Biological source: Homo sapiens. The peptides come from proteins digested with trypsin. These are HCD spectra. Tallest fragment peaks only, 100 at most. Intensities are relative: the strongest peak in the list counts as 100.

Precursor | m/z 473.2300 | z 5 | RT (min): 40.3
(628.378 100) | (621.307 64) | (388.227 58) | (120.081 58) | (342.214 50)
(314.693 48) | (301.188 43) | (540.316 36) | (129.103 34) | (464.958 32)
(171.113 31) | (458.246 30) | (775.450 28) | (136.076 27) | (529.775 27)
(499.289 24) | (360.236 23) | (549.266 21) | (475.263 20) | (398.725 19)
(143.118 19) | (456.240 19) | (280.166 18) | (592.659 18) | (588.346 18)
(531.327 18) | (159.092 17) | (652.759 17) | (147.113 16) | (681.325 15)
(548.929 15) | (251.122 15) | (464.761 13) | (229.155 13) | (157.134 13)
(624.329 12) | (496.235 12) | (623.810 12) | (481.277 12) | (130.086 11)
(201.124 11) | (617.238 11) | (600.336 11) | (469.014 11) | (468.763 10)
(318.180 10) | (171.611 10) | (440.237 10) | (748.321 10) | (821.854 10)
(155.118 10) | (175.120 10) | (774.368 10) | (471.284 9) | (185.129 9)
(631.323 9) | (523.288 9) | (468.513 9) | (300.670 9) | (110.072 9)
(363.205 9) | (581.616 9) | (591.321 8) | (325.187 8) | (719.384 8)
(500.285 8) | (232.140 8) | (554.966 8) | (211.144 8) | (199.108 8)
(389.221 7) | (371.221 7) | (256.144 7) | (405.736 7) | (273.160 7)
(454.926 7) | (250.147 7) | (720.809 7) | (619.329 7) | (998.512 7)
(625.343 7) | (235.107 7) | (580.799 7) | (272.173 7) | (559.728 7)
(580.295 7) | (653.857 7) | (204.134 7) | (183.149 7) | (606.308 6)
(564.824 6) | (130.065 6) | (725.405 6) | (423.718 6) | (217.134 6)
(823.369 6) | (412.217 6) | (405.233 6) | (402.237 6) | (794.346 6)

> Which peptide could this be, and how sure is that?
* KPTMYPPWDSTFDAHIN[Deamidated]KGR | 99%

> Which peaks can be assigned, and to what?
110.072,immonium H
120.081,immonium F
136.076,immonium Y
159.092,y4^3
175.120,y1
232.140,y2
360.236,y3
363.205,y6^2
398.725,y7^2
440.237,b4-18
456.240,y8^2
458.246,b4
475.263,y4
529.775,y9^2
548.929,y14^3
549.266,y14^3 iso1
580.295,y10^2
580.799,y10^2 iso1
588.346,y5
621.307,b5
623.810,y11^2
681.325,y12^2
725.405,y6
774.368,y13^2

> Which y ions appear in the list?
y1, y2, y3, y4, y5, y6, y7, y8, y9, y10, y11, y12, y13 and y14.

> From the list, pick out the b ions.
b4 and b5.

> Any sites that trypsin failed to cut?
1 skipped, after K18.

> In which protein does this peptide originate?
Protein kinase C theta type (PRKCQ, Q04759), residues 49 to 68.